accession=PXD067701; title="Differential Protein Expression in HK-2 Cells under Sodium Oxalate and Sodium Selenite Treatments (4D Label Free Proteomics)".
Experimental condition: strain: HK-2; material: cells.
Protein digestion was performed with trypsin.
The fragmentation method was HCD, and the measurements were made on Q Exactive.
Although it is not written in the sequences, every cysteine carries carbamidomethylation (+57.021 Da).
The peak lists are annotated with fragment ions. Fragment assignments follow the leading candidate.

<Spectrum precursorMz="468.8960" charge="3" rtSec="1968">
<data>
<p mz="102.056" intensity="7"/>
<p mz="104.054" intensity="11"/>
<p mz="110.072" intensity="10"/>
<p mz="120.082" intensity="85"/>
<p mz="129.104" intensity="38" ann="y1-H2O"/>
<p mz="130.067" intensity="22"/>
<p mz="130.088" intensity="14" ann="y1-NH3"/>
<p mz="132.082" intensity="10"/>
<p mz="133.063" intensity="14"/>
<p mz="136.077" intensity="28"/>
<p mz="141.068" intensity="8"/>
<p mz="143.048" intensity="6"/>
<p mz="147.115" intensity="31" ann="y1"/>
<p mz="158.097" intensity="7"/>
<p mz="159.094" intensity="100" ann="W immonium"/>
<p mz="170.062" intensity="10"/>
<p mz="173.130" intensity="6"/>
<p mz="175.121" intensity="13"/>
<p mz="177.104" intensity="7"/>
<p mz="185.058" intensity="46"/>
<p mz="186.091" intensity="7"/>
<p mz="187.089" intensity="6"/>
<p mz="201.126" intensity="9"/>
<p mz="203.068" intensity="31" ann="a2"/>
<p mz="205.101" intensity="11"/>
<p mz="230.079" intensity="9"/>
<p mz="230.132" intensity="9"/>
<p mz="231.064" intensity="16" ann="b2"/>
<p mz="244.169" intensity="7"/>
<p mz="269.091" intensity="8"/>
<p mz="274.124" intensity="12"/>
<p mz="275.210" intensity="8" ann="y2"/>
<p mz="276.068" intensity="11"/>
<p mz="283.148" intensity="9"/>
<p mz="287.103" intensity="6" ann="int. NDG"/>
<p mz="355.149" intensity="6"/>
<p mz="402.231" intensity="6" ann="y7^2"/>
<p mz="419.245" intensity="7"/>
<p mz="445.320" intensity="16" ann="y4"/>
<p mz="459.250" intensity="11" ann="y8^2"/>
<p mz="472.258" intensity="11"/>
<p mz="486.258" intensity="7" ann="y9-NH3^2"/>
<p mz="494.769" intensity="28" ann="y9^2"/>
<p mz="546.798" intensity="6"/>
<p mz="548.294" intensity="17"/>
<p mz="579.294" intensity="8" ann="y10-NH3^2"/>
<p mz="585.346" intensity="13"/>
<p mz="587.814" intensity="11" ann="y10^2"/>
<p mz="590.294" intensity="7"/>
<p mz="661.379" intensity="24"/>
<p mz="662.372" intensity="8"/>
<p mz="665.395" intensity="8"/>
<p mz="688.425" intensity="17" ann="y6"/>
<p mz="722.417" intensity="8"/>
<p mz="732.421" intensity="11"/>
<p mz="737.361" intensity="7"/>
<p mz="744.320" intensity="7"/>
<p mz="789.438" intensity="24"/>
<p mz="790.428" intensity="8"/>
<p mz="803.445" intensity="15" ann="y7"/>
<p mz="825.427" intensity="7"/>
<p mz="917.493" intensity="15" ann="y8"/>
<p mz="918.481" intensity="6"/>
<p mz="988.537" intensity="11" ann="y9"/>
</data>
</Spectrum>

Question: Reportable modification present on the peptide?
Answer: No, there is none to report.

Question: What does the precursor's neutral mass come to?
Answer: From (m/z − 1.00728) × 3 we get 1403.666 Da.

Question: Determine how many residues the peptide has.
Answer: It contains 12 residues.

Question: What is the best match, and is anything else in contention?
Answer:
- DDWANDGWGLKK, almost certain, 99%

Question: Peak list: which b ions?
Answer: b2.

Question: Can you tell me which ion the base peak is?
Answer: m/z 159.094 corresponds to W immonium, i.e. the immonium ion of tryptophan.

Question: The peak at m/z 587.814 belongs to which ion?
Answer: The ion observed at m/z 587.814 is y10^2. It represents the last 10 residues (WANDGWGLKK), charge 2+.